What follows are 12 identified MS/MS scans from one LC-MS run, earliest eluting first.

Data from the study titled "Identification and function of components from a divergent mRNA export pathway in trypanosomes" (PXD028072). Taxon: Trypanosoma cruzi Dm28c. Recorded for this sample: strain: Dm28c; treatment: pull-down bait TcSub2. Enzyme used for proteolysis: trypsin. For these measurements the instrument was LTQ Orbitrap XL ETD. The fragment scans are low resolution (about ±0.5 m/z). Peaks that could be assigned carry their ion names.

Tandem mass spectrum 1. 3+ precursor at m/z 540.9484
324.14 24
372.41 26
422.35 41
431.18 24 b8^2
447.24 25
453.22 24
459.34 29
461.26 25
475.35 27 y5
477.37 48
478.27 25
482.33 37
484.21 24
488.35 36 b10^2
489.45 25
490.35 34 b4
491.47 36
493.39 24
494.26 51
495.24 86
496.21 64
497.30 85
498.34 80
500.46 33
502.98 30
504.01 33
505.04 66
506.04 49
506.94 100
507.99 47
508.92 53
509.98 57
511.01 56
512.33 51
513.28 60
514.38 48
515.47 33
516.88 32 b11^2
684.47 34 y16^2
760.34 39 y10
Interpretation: RPHVGQSVGGGGGGGSVR
Est. probability: 90%
Mods: none; Share of listed intensity explained: 13%; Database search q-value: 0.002; Residues whose order the peaks leave open: R1-P2, H3-V4, G5-V8, G14-R18

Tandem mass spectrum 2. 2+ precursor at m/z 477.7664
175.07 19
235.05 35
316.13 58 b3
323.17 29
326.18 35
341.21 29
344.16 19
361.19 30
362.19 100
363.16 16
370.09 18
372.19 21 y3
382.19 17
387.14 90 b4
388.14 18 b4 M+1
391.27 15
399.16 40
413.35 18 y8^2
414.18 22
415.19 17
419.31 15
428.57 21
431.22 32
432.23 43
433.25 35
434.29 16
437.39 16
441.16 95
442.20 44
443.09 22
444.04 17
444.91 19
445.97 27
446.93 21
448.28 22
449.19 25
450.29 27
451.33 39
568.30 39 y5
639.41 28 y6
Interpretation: [Acetyl]-SDAAVPPKK
Est. probability: 98%
Mods: acetylation on the N-terminus; Share of listed intensity explained: 22%; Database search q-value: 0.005; Residues whose order the peaks leave open: D2-A3, V5-P6, P7-K9

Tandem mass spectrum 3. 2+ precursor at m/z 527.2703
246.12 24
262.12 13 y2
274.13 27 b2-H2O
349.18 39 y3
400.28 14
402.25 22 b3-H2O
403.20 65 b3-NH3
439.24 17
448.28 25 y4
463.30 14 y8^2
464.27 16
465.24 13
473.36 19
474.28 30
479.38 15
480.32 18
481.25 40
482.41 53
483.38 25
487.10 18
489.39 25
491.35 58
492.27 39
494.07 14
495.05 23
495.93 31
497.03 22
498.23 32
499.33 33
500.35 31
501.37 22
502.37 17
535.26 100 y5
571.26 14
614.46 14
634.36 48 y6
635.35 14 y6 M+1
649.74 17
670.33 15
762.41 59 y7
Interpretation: QYQVSVSSR
Est. probability: 99%
Mods: none; Share of listed intensity explained: 38%; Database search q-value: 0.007; Residues whose order the peaks leave open: S8-R9

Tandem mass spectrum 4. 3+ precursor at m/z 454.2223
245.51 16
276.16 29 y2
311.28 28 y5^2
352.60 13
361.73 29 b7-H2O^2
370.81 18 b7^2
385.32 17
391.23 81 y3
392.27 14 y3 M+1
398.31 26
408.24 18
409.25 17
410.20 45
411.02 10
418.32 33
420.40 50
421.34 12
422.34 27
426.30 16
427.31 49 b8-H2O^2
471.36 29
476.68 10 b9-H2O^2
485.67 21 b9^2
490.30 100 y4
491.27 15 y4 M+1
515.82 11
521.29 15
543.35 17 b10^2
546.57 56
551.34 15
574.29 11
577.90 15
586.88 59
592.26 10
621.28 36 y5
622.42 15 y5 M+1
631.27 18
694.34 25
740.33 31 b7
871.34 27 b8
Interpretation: TEHLTSAMVDTR
Est. probability: 90%
Mods: none; Share of listed intensity explained: 48%; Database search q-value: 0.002; Residues whose order the peaks leave open: T1-A7, T11-R12

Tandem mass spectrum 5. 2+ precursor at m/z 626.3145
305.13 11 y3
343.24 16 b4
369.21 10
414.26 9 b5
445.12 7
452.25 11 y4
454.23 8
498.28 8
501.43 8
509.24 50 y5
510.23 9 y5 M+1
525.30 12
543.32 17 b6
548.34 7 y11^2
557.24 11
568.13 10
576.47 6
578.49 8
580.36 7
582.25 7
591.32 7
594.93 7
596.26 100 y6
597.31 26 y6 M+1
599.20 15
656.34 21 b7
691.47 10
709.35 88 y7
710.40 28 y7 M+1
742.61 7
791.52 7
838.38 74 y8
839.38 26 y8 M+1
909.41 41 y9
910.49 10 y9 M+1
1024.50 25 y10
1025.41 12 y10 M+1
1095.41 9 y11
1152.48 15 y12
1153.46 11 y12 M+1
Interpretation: VGADAELSGFSAK
Est. probability: 99%
Mods: none; Share of listed intensity explained: 80%; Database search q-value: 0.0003; Residues whose order the peaks leave open: S11-K13

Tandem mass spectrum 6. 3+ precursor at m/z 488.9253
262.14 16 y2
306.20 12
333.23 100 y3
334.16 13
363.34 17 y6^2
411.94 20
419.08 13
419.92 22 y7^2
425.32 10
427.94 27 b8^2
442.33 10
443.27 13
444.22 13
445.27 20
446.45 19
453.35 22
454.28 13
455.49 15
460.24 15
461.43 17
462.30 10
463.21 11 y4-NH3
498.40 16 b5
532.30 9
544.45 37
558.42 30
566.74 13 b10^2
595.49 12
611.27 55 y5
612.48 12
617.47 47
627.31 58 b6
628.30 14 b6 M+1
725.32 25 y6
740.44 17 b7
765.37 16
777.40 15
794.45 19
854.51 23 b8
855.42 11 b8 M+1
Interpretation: KANALEINMFASR
Est. probability: 99%
Mods: none; Share of listed intensity explained: 50%; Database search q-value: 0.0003; Residues whose order the peaks leave open: K1-L5, M9-F10, S12-R13

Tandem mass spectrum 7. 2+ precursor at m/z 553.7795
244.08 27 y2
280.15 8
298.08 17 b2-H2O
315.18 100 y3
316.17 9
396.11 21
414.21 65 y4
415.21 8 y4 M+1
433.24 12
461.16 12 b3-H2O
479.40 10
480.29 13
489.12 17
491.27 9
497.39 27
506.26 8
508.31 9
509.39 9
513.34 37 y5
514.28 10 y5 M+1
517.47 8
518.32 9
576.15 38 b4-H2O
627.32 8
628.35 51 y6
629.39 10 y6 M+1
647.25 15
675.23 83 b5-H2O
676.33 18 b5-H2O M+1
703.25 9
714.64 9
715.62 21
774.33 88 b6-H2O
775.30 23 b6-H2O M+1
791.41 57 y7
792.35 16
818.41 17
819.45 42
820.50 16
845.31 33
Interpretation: EWYDVVAPK
Est. probability: 99%
Mods: none; Share of listed intensity explained: 64%; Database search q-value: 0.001; Residues whose order the peaks leave open: E1-W2, P8-K9

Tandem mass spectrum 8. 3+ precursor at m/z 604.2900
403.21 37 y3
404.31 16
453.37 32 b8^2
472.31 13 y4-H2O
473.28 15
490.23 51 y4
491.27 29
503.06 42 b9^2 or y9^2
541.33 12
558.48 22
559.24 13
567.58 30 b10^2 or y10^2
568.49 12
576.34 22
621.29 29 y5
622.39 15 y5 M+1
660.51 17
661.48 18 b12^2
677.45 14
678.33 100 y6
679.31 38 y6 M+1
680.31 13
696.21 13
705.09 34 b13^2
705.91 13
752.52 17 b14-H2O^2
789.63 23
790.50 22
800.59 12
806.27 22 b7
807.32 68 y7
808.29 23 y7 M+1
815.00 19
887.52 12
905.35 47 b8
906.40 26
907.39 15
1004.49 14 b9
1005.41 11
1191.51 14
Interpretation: TMTTELEVVEGMSIDR
Est. probability: 99%
Mods: none; Share of listed intensity explained: 63%; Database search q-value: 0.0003; Residues whose order the peaks leave open: T1-E7, I14-R16

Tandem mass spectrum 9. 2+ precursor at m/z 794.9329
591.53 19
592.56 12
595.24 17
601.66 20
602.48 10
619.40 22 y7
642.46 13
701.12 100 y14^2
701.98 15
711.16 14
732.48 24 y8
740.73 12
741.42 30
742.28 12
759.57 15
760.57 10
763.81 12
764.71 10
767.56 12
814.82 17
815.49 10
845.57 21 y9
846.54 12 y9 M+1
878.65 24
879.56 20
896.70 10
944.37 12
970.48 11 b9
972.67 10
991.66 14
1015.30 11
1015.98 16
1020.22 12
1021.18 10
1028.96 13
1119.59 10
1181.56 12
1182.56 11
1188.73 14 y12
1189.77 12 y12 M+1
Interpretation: TSPDPFVLIGTSGIGK
Est. probability: 90%
Mods: none; Share of listed intensity explained: 33%; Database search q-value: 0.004; Residues whose order the peaks leave open: T1-S2, P3-D4, P5-V7, G10-K16

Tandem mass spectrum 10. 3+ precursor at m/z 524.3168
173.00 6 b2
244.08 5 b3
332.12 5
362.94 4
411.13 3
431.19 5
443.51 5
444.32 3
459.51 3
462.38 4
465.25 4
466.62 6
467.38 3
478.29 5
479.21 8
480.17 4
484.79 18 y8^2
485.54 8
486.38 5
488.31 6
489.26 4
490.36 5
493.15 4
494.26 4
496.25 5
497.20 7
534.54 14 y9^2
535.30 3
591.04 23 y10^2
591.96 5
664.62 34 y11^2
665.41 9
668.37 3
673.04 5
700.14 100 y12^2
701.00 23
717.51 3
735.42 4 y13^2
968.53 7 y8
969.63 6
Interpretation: TAAFLVPVVHYILK
Est. probability: 99%
Mods: none; Share of listed intensity explained: 56%; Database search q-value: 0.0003; Residues whose order the peaks leave open: P7-K14

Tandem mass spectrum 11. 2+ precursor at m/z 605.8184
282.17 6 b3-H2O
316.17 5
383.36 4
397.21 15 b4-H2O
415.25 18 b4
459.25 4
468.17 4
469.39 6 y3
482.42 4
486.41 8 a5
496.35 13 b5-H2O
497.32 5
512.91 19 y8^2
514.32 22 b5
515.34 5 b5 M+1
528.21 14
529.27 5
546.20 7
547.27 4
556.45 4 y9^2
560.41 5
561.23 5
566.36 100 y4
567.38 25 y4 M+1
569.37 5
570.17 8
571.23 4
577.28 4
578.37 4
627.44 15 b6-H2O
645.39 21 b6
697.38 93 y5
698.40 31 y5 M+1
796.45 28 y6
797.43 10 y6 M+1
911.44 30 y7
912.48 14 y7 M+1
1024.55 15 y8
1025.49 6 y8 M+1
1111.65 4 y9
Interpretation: VSLDVMPFFR
Est. probability: 99%
Mods: none; Share of listed intensity explained: 85%; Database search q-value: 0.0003; Residues whose order the peaks leave open: F8-R10

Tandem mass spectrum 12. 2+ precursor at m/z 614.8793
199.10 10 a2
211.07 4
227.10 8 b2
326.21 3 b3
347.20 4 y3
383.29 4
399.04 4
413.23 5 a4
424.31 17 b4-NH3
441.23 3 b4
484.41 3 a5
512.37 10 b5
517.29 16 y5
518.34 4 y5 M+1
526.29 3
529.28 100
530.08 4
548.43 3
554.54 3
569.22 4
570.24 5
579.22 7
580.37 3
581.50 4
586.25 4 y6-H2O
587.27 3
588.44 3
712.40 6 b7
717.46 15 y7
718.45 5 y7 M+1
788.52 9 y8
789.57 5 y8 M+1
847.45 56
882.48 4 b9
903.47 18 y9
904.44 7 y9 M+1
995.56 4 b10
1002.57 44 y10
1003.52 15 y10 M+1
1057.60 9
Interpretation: LIVDAISGLLSK
Est. probability: 99%
Mods: none; Share of listed intensity explained: 50%; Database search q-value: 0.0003; Residues whose order the peaks leave open: I6-S7, G8-L9, S11-K12